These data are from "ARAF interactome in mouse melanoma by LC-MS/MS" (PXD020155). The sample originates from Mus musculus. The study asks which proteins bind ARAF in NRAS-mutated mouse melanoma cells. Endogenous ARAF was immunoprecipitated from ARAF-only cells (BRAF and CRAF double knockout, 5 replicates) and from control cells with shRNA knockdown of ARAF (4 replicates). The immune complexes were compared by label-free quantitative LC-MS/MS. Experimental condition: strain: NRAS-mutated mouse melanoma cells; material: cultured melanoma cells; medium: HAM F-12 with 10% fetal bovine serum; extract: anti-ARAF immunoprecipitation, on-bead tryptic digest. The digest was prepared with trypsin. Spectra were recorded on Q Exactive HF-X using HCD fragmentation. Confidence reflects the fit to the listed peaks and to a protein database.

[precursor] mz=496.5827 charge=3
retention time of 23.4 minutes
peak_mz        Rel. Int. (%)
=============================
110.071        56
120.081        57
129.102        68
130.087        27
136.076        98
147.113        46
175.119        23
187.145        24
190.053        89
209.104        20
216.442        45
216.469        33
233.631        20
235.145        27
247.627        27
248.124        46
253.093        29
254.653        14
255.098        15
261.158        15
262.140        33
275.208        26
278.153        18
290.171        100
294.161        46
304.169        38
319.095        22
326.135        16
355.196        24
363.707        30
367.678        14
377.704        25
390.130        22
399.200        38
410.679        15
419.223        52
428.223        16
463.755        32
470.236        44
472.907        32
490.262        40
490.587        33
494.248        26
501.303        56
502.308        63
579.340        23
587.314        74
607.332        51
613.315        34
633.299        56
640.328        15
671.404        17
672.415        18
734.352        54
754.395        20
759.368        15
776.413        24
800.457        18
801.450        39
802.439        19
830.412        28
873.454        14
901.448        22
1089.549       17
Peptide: AHREIFTYAHDK (very strong, 99%)
Modified residues: none; Calculated monoisotopic mass: 1486.7317 Da; Error: -3.7 ppm; Intensity explained: 45%; Observed mass: 1486.726 Da
Assignments: 147.113 (y1) | 262.140 (y2) | 399.200 (y3) | 470.236 (y4) | 633.299 (y5) | 734.352 (y6) | 367.678 (y6++) | 640.328 (y10++) | 472.907 (y11+++) | 209.104 (b2) | 494.248 (b4) | 247.627 (b4++) | 607.332 (b5) | 304.169 (b5++) | 754.395 (b6) | 377.704 (b6++) | 428.223 (b7++) | 1089.549 (b9) | 129.102 (y1-H2O) | 130.087 (y1-NH3) | 419.223 (b7-H2O++) | 579.340 (a5) | 490.587 (precursor-H2O+++) | 110.071 (immonium H) | 120.081 (immonium F) | 136.076 (immonium Y)